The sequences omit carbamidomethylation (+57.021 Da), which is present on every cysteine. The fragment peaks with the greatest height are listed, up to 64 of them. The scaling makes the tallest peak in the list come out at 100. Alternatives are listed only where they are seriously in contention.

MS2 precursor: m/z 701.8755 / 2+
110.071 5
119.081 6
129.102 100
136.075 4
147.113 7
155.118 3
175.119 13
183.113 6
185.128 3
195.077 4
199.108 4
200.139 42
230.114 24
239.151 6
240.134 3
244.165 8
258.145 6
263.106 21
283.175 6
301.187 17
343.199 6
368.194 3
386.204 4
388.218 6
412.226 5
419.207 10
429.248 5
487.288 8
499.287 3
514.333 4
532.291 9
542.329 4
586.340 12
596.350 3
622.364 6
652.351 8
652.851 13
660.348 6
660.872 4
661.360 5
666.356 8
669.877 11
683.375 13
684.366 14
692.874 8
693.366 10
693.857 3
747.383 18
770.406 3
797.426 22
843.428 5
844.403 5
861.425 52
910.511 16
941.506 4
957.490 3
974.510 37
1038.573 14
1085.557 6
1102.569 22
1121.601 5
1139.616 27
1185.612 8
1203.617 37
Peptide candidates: {"AKTQINSQLRPM(+15.99)": "strong, 85%", "AKTQINSQLRP(+15.99)M": "very weak, 10%"}
The fragments leave the site open.
Modified residues: oxidation on M12
Molecular formula: C58H103N19O19S
Calculated mass: 1401.7398 Da
Intensity explained: 61%
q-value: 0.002
Protein's organism: Homo sapiens
Precursor neutral mass: 1401.736 Da
Termini: one end was not made by the enzyme
Order not shown by the fragments: P11-M12
Fragment assignments, assuming the first:
183.113	b2-NH3
199.108	y2-CH4SO
200.139	b2
230.114	internal TQ
263.106	y2
283.175	b3-H2O
301.187	b3
343.199	internal TQI
419.207	y3
429.248	b4
514.333	a5
532.291	y4
542.329	b5
596.350	y5-CH4SO
660.348	y5
666.356	y11^2
669.877	precursor-CH4SO^2
692.874	precursor-H2O^2
693.366	precursor-NH3^2
747.383	y6
797.426	y7-CH4SO
844.403	y7-NH3
861.425	y7
910.511	y8-CH4SO
957.490	y8-NH3
974.510	y8
1038.573	y9-CH4SO
1102.569	y9
1139.616	y10-CH4SO
1185.612	y10-H2O
1203.617	y10

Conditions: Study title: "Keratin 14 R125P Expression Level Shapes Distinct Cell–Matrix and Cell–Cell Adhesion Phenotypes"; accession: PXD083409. This one is from Homo sapiens. Sample details: material: integrin adhesion complexes from keratinocytes; time: 72 h culture; extract: DTBP-crosslinked integrin adhesion complex isolation, in-gel trypsin digestion. The proteins underwent trypsin digestion. Spectra from Q Exactive HF.